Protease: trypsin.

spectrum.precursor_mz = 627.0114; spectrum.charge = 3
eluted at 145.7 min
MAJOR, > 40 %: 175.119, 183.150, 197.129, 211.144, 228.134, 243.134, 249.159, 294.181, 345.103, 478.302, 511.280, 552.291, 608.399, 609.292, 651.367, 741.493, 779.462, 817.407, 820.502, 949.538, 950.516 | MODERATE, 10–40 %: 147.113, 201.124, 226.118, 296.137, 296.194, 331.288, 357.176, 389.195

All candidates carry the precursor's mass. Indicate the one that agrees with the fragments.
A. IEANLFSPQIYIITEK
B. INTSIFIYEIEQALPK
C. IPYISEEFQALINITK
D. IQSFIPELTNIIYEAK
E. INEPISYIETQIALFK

Chosen: E (INEPISYIETQIALFK). Count the b and y ions that match: 2 for A, 2 for B, 2 for C, 1 for D and 9 for E.

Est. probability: 0.99
Fragment matches:
| m/z | ion |
|---|---|
| 147.11 | y1 |
| 228.13 | b2 |
| 294.18 | y2 |
| 296.19 | y5++ |
| 357.18 | b3 |
| 478.30 | y4 |
| 817.41 | b7 |
| 820.50 | y7 |
| 949.54 | y8 |